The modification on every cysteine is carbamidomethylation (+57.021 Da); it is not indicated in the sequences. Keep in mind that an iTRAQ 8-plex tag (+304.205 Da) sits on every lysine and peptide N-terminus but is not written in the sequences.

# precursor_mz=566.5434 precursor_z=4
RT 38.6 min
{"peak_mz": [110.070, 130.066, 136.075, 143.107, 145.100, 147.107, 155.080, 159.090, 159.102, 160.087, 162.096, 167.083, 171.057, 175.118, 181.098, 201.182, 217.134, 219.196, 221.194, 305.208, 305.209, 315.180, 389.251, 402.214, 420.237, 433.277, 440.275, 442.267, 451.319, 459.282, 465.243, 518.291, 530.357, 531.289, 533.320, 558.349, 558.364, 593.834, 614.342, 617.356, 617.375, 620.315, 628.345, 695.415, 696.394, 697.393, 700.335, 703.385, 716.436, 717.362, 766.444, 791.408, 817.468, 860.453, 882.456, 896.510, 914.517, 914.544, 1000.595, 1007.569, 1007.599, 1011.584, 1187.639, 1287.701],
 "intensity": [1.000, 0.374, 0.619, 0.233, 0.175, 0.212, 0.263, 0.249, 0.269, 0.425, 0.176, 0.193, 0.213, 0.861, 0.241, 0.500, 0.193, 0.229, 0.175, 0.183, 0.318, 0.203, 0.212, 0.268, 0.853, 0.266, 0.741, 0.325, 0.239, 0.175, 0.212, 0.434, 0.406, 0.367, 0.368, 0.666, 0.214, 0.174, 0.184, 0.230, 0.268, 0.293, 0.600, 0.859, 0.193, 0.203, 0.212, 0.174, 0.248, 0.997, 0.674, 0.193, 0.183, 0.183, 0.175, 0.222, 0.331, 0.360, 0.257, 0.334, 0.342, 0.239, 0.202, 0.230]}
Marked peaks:
ion	m/z
y1 +R	175.118
y5	620.315
y6 +P	717.362
b1 +H	442.267
b3 +TA	614.342
b5 +M(ox)V	860.453
y3-NH3	402.214
y6-NH3	700.335
b4-CH4SO	697.393
b6-H2O++	465.243
immonium H	110.070
immonium W	159.090
cleaved tag	305.209
Proposed peptide: HTAM(ox)VSWGGVSIPNSPFR, high
Modified residues: oxidation on M4
Elemental formula: C94[13C]7H155N28[15N]O28S
Calculated mass: 2262.1522 Da
Error: -3.4 ppm
Share of listed intensity explained: 25%
Bonds covered: 6 of 17
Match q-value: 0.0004
Protein: Filamin-A (Flna, Q8BTM8)
Location: 743-760
Protein's organism: Mus musculus
Order taken from the database: T2-A3, M4-V5, S6-I12, N14-F17

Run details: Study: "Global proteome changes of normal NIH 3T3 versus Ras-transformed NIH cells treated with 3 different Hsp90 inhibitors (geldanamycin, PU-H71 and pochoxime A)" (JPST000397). Species sampled: Mus musculus. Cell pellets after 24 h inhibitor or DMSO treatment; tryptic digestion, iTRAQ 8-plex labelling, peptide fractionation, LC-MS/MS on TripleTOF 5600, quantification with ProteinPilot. Recorded for this sample: material: cultured fibroblast cells; time: 24 h treatment; medium: DMEM with 10% fetal bovine serum; mixed in run: normal NIH-3T3 and Ras-transformed NIH-3T3 cells treated with vehicle (DMSO), geldanamycin, PU-H71 or pochoxime A. Digested with trypsin. Measured on TripleTOF 5600.